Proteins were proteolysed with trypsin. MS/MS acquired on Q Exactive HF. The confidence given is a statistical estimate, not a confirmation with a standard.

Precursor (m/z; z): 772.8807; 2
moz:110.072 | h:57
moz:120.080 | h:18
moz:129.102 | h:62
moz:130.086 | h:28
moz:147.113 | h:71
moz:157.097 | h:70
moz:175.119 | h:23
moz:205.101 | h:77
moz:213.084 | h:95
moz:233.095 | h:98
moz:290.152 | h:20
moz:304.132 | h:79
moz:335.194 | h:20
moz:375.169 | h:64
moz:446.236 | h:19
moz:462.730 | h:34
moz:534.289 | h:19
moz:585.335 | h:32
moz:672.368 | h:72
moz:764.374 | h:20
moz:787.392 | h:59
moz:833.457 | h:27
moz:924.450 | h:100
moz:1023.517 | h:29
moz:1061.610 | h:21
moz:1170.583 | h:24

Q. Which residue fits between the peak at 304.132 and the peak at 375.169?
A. Between the peaks lies a gap of 71.037, matching alanine (A), for which the residue mass is 71.037.

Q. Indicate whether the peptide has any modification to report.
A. Modifications to report: none.

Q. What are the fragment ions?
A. 147.11 [y1 +K], 585.34 [y5], 672.37 [y6 +S], 787.39 [y7 +D], 924.45 [y8 +H], 462.73 [y8^2], 1023.52 [y9 +V], 1170.58 [y10 +F], 233.10 [b2 +TM], 304.13 [b3 +A], 375.17 [b4 +A], 129.10 [y1-18], 130.09 [y1-17], 205.10 [a2], 764.37 [parent-17^2], 290.15 [int AAF], 110.07 [imm(H)], 120.08 [imm(F)]

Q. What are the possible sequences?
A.
- TMAAFVHDSPNNLK (0.99)

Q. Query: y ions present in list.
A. y1, y5, y6, y7, y8, y9 and y10.

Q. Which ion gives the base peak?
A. The signal at m/z 924.450 is annotated y8: the last 8 residues (HDSPNNLK), charge 1+.

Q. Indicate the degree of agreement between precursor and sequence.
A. Against the calculated m/z of 772.8799, the error is +1.0 ppm.

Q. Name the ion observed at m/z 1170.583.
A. The ion observed at m/z 1170.583 is y10. It represents the last 10 residues (FVHDSPNNLK), charge 1+.